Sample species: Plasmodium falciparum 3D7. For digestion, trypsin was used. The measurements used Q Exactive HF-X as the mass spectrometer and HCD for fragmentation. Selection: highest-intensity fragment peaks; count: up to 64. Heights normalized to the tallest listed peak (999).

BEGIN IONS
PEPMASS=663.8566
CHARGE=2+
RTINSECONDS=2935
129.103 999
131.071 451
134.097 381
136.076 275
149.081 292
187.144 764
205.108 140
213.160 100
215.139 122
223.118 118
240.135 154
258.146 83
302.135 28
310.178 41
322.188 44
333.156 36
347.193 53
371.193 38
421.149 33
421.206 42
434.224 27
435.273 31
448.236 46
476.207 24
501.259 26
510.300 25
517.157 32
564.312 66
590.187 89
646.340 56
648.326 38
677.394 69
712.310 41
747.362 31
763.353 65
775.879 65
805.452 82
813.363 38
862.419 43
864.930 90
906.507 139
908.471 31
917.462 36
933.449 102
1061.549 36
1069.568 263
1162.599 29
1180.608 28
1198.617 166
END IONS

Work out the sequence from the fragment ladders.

Neutral mass 1325.699 Da (precursor m/z 663.8566, 2+).

The y ladder begins at 19.018 (water plus a proton) and is read from the C-terminus:
y2 322.188: +303.170 = a gap that may be F + R (this step gives no order)
y3 435.273: +113.085 = L/I
y4 564.312: +129.039 = E
y5 677.394: +113.082 = L/I
y6 805.452: +128.058 = Q
y7 906.507: +101.055 = T
y8 1069.568: +163.061 = Y
y9 1198.617: +129.049 = E
Taking the last y ion from MH+ leaves 128.09 = K

From a start of one proton (1.007), the b ions read from the N-terminal end:
b2 258.146: +257.139 = a gap that may be E + K, or R + T (this step gives no order)
b3 421.206: +163.060 = Y

Partial sequence: KEYTQLEL<303.170>. L is written for L/I.

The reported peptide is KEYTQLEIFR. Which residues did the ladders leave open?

FR weighs 303.170, for the gap of 303.170.
Its calculated mass is 1325.698 Da, and the precursor gives 1325.699.

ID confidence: 0.99
Peak identities:
y2 322.188
y3 435.273
y4 564.312
y5 677.394
y6 805.452
y7 906.507
y8 1069.568
y9 1198.617
b2 258.146
b3 421.206
y9-H2O 1180.608
b2-H2O 240.135
QLE internal 371.193
immonium Y 136.076